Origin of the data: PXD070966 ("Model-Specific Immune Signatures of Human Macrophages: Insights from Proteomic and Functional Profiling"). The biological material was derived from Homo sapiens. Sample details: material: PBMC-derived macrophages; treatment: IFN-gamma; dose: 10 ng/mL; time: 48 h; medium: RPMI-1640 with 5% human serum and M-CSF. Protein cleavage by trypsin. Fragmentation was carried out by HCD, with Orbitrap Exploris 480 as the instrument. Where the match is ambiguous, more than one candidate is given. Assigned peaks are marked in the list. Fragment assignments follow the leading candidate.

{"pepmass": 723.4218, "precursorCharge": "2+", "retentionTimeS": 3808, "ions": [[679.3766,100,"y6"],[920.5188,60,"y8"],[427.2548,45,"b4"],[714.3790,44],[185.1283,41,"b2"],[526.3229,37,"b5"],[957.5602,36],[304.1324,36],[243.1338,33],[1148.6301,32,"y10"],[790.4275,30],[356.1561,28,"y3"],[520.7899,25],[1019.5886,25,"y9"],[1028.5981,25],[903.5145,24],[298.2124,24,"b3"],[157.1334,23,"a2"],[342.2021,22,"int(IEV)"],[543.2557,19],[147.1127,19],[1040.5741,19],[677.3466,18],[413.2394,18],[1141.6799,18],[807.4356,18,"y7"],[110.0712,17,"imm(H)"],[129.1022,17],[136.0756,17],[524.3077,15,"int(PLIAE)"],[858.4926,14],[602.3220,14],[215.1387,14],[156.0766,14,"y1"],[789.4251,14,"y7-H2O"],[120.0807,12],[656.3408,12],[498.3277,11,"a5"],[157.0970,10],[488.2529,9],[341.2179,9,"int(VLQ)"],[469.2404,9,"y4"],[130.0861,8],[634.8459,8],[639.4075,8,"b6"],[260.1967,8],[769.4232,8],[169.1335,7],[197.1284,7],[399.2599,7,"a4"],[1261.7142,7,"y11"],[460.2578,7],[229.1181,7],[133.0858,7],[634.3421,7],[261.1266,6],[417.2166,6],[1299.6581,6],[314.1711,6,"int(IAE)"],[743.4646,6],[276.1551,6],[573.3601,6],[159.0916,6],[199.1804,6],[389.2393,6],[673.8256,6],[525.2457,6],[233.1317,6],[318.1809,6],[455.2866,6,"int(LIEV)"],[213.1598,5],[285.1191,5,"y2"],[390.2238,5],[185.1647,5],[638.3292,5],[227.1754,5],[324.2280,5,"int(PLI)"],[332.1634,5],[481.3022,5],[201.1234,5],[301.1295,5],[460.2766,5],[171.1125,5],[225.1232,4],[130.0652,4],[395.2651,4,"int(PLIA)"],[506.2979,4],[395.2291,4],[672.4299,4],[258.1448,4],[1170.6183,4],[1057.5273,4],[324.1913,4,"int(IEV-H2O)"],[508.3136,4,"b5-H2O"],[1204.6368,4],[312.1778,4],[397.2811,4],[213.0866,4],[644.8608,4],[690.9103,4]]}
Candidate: ALIEVLQPLIAEH
ID confidence: very strong, 99%
Mods: none
Monoisotopic mass: 1444.8290 Da
Intensity explained: 45%
Bond coverage: 10 of 12
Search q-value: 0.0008
Source protein: Tryptophan--tRNA ligase, cytoplasmic (WARS1, P23381)
Precursor neutral mass: 1444.829 Da
Cleavage: one end was not made by the enzyme
Order taken from the database: A1-L2, P8-L9